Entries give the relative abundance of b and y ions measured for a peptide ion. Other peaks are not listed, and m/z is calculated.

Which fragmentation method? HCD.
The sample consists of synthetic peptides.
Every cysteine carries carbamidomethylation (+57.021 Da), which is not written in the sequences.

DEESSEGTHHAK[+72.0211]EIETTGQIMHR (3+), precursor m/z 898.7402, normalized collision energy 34
175.119: 688 <y1>
245.077: 1000 <b2>
312.178: 269 <y2>
374.119: 405 <b3>
690.787: 333 <b12(2+)>
741.382: 728 <y6>
755.308: 493 <b13(2+)>
842.430: 550 <y7>
943.478: 747 <y8>
1009.497: 280 <y17(2+)>
1072.520: 701 <y9>
1074.019: 313 <y18(2+)>
1117.535: 363 <y19(2+)>
1161.051: 489 <y20(2+)>
1185.604: 457 <y10>
1314.647: 287 <y11>

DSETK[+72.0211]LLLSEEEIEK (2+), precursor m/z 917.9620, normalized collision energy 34
147.113: 1000 <y1>
276.155: 285 <y2>
389.239: 200 <y3>
518.282: 237 <y4>
746.357: 219 <b6>
776.367: 212 <y6>
863.399: 745 <y7>
976.483: 451 <y8>
1089.567: 401 <y9>
1202.651: 331 <y10>

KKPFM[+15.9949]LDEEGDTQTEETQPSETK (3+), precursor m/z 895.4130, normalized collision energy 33
129.102: 188 <b2(2+)>
147.113: 37 <y1>
248.160: 139 <y2>
257.197: 122 <b2>
377.203: 49 <y3>
464.235: 60 <y4>
501.318: 33 <b4>
561.288: 1000 <y5>
567.779: 31 <b9(2+)>
596.289: 18 <b10(2+)>
648.354: 16 <b5>
653.803: 111 <b11(2+)>
689.346: 70 <y6>
704.327: 79 <b12(2+)>
761.438: 22 <b6>
768.356: 62 <b13(2+)>
790.394: 255 <y7>
818.880: 49 <b14(2+)>
876.465: 42 <b7>
883.401: 60 <b15(2+)>
919.437: 285 <y8>
947.922: 37 <b16(2+)>
1005.507: 38 <b8>
1048.479: 283 <y9>
1062.475: 17 <b18(2+)>
1134.550: 55 <b9>
1149.527: 406 <y10>
1191.571: 20 <b10>
1277.586: 41 <y11>
1278.568: 25 <y22(2+)>
1306.598: 105 <b11>
1378.633: 20 <y12>
1407.646: 60 <b12>
1535.705: 27 <b13>

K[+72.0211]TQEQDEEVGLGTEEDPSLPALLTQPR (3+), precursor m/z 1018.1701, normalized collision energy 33
175.119: 34 <y1>
272.172: 126 <y2>
302.171: 39 <b2>
400.230: 53 <y3>
430.230: 34 <b3>
448.272: 81 <y8(2+)>
501.278: 124 <y4>
559.272: 73 <b4>
596.856: 23 <y11(2+)>
614.362: 146 <y5>
687.331: 47 <b5>
727.446: 83 <y6>
798.483: 62 <y7>
802.358: 70 <b6>
895.536: 1000 <y8>
931.400: 39 <b7>
1008.620: 62 <y9>
1060.443: 98 <b8>
1095.652: 59 <y10>
1159.511: 81 <b9>
1192.705: 636 <y11>
1216.533: 53 <b10>
1307.732: 127 <y12>
1329.617: 39 <b11>
1436.774: 71 <y13>
1565.817: 40 <y14>

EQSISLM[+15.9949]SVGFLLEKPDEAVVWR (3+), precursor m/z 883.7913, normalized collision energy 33
175.119: 257 <y1>
258.108: 207 <b2>
345.140: 95 <b3>
361.198: 90 <y2>
460.267: 51 <y3>
550.298: 88 <y9(2+)>
559.335: 41 <y4>
630.372: 114 <y5>
727.904: 82 <y12(2+)>
759.415: 257 <y6>
829.949: 176 <y14(2+)>
874.442: 66 <y7>
879.483: 98 <y15(2+)>
922.999: 150 <y16(2+)>
971.495: 1000 <y8>
996.517: 135 <y17(2+)>
1010.501: 40 <b18(2+)>
1053.059: 53 <y18(2+)>
1096.575: 313 <y19(2+)>
1099.589: 366 <y9>
1153.117: 37 <y20(2+)>
1196.633: 80 <y21(2+)>
1228.632: 370 <y10>
1341.716: 379 <y11>
1454.800: 176 <y12>
1601.869: 90 <y13>
1658.890: 271 <y14>
1844.990: 42 <y16>

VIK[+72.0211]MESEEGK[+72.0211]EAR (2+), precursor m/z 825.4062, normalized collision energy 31
175.119: 186 <y1>
213.160: 305 <b2>
246.156: 171 <y2>
375.199: 181 <y3>
413.276: 976 <b3>
544.316: 53 <b4>
575.315: 48 <y4>
632.336: 384 <y5>
673.359: 32 <b5>
719.330: 173 <y11(2+)>
760.391: 6 <b6>
761.379: 459 <y6>
775.872: 12 <y12(2+)>
889.434: 5 <b7>
890.421: 178 <y7>
977.453: 662 <y8>
1018.476: 6 <b8>
1075.498: 5 <b9>
1106.496: 909 <y9>
1237.536: 1000 <y10>
1437.653: 454 <y11>

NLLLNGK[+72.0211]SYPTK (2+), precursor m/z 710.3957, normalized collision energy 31
147.113: 184 <y1>
228.134: 1000 <b2>
248.160: 57 <y2>
341.218: 859 <b3>
345.213: 561 <y3>
454.302: 71 <b4>
508.277: 177 <y4>
540.290: 23 <y9(2+)>
595.309: 253 <y5>
625.367: 117 <b6>
852.446: 388 <y7>
966.489: 746 <y8>
1079.573: 512 <y9>
1192.657: 336 <y10>
1305.741: 13 <y11>

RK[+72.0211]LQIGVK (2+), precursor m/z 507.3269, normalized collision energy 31
147.113: 1000 <y1>
246.181: 183 <y2>
299.687: 113 <b4(2+)>
303.203: 181 <y3>
356.229: 39 <b5(2+)>
357.224: 92 <b2>
384.740: 68 <b6(2+)>
416.287: 65 <y4>
429.276: 17 <y7(2+)>
470.309: 57 <b3>
544.345: 87 <y5>
598.367: 200 <b4>
657.429: 77 <y6>
711.451: 107 <b5>
768.473: 359 <b6>
857.545: 4 <y7>
867.541: 369 <b7>